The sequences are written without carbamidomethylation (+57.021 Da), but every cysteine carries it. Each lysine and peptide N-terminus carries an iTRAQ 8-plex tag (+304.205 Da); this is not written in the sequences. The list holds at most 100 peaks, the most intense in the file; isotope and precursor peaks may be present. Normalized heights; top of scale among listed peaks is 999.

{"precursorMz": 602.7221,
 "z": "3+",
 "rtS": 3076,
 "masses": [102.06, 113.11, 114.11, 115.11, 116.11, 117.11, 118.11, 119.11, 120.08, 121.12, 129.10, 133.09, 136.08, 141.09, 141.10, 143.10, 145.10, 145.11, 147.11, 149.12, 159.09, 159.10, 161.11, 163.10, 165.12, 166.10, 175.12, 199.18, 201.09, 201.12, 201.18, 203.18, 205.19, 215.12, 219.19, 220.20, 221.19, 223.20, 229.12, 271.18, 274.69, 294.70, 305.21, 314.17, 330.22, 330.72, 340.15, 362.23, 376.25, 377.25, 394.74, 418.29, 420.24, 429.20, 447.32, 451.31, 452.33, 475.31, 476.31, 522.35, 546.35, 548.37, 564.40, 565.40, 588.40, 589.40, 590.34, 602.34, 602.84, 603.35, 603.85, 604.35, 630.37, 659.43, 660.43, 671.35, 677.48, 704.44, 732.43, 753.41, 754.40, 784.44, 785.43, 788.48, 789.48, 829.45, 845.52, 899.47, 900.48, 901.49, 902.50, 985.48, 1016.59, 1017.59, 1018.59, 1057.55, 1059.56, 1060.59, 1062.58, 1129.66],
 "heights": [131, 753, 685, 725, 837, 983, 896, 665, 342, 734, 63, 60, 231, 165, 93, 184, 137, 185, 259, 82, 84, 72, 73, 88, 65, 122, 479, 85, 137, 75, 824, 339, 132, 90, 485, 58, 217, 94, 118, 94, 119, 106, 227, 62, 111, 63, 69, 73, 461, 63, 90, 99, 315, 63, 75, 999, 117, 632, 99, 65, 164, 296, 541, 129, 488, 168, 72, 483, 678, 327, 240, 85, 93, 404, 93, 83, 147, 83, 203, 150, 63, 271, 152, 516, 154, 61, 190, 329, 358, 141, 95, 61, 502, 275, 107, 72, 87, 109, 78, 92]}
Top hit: AVLAELDLLLK
Confidence in the match: 0.99
Precursor mass error: -2.4 ppm; Source protein: DUF3727 domain-containing protein (MAE_50640, B0JWZ9); Organism: Microcystis aeruginosa
Peak assignments:
102.06: E immonium
113.11: reporter
114.11: reporter
115.11: reporter
116.11: reporter
117.11: reporter
118.11: reporter
119.11: reporter
121.12: reporter
305.21: cleaved tag
314.17: LAE internal
376.25: b1
377.25: b1 isotope
429.20: AELD internal
447.32: a2
451.31: y1
475.31: b2
476.31: b2 isotope
564.40: y2
565.40: y2 isotope
588.40: b3
589.40: b3 isotope
659.43: b4
660.43: b4 isotope
677.48: y3
788.48: b5
789.48: b5 isotope
1016.59: b7
1017.59: b7 isotope
1018.59: b7 2nd isotope
1129.66: b8

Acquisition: This sample is of Microcystis aeruginosa origin. Sample conditions: strain: FACHB-905; material: cells; medium: BG-11 with varied phosphorus; time: 7 days; mixed conditions: phosphorus 5.4 mg/L (2 replicates), 0.054 mg/L (3 replicates), 0 mg/L (3 replicates); fraction: SCX fraction 5. The digestion used trypsin. The measurements used Q Exactive HF as the mass spectrometer and HCD for fragmentation.